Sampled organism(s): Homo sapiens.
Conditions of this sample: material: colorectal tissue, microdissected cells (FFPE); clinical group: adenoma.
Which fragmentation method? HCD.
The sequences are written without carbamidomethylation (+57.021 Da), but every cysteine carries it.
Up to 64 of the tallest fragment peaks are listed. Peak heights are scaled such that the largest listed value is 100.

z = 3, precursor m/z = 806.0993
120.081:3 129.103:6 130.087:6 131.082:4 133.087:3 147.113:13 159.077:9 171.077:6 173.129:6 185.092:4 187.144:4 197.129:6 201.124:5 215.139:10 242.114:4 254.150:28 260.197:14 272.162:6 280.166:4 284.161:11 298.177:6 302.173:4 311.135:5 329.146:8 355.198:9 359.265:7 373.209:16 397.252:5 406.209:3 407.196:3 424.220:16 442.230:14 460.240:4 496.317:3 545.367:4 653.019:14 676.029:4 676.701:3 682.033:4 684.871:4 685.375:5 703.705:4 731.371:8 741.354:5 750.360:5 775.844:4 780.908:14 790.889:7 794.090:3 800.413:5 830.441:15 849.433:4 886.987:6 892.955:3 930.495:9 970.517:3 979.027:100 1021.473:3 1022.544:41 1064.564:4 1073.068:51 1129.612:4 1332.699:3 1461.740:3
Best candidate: ASITSPSLVVECGGERVESVVIK
Confidence in the match: 0.99
Competing matches: n/a
Modifications: only the fixed ones
Calculated mass: 2415.2679 Da
Mass error: +3.4 ppm
Explained intensity: 78%
Bonds covered: 14 of 22
From protein: Myoferlin (MYOF, Q9NZM1)
Measured neutral mass: 2415.276 Da
Peak assignments:
147.113  y1 +K
260.197  y2 +I
359.265  y3 +V
545.367  y5 +SV
1332.699  y12
1461.740  y13 +E
731.371  y13^2+
780.908  y14^2+ +V
830.441  y15^2+ +V
886.987  y16^2+ +L
930.495  y17^2+ +S
979.027  y18^2+ +P
1022.544  y19^2+ +S
1073.068  y20^2+ +T
1129.612  y21^2+ +I
159.077  b2 +AS
272.162  b3 +I
373.209  b4 +T
460.240  b5 +S
129.103  y1-H2O
130.087  y1-NH3
970.517  y18-NH3^2+
1064.564  y20-NH3^2+
254.150  b3-H2O
355.198  b4-H2O
442.230  b5-H2O
131.082  a2
173.129  internal SI-CO
185.092  internal SP
187.144  internal IT-CO
197.129  internal IT-H2O
201.124  internal SI
215.139  internal IT
280.166  internal PSL-H2O
284.161  internal SIT-H2O
298.177  internal PSL
302.173  internal SIT
496.317  internal PSLVV